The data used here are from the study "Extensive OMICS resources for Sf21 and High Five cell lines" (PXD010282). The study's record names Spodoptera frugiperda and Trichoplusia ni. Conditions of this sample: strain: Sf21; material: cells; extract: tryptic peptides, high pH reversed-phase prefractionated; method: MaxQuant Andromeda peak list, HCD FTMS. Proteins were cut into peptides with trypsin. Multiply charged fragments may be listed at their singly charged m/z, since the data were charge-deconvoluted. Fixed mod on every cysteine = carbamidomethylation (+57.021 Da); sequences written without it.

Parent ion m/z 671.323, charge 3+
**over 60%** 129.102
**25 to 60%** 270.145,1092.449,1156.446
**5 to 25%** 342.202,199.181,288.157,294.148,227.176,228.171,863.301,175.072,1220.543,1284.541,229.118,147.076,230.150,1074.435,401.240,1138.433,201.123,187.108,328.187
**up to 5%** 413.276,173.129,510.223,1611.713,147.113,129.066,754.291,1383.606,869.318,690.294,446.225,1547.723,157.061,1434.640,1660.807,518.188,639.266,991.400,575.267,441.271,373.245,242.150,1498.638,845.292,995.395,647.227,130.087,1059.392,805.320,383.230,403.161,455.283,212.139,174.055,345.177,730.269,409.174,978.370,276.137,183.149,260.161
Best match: SSIILDVKPW(kyn)DDETDM(ox)K
Confidence: low
Other contenders: SSILLDVKPW(kyn)DDETDM(ox)K - very low
Fragment ions (best match):
  147.113 y(1)
  294.148 y(2)
  409.174 y(3)
  510.223 y(4)
  639.266 y(5)
  754.291 y(6)
  869.318 y(7)
  1059.392 y(8)
  1156.446 y(9)
  1284.541 y(10)
  1383.606 y(11)
  1498.638 y(12)
  1611.713 y(13)
  175.072 b(2)
  288.157 b(3)
  401.240 b(4)
  129.102 y(1)-H2O
  130.087 y(1)-NH3
  230.150 y(2)-CH4SO
  276.137 y(2)-H2O
  345.177 y(3)-CH4SO
  446.225 y(4)-CH4SO
  575.267 y(5)-CH4SO
  690.294 y(6)-CH4SO
  805.320 y(7)-CH4SO
  995.395 y(8)-CH4SO
  1092.449 y(9)-CH4SO
  1138.433 y(9)-H2O
  1220.543 y(10)-CH4SO
  1434.640 y(12)-CH4SO
  1547.723 y(13)-CH4SO
  1660.807 y(14)-CH4SO
  157.061 b(2)-H2O
  270.145 b(3)-H2O
  383.230 b(4)-H2O
  147.076 a(2)
  260.161 a(3)
  373.245 a(4)
  328.187 int(LDV)
  342.202 int(ILD)
  403.161 int(PW(kyn)D)
  441.271 int(ILDV)
  455.283 int(IILD)
  518.188 int(PW(kyn)DD)
  647.227 int(PW(kyn)DDE)